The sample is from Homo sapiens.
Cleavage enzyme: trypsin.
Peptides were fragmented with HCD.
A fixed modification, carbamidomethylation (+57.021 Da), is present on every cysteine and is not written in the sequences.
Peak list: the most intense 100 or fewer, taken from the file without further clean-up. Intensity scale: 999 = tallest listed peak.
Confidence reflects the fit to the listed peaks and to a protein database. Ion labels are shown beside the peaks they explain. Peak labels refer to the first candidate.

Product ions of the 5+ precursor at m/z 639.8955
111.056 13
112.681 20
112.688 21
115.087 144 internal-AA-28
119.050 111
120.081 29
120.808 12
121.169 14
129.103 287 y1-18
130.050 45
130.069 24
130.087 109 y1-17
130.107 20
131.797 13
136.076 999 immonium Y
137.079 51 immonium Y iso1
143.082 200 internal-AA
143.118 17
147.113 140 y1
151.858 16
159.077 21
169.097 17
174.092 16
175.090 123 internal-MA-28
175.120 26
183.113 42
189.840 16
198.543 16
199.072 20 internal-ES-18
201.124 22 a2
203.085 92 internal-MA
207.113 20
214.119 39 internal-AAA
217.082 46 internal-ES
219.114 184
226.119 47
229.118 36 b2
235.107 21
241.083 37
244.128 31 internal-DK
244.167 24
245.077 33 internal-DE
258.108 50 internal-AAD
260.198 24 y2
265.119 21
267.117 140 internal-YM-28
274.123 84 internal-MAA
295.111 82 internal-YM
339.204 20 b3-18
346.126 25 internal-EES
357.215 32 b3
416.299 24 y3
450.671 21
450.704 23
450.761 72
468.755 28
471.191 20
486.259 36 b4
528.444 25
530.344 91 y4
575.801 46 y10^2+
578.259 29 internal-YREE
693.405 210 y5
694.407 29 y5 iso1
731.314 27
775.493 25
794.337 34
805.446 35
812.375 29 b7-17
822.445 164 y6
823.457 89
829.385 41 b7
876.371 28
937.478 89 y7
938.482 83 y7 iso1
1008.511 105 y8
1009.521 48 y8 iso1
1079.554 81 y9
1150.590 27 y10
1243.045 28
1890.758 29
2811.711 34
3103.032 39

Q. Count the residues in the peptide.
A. 26 residues long.

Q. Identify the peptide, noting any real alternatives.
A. LDKELDDYREESEEYMAAADEYNRLK
Certainty: very high, 99%
Other candidates: none in contention

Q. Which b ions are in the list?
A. b2, b3, b4 and b7.

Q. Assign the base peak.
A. The m/z 136.076 peak is immonium Y, meaning the immonium ion of tyrosine.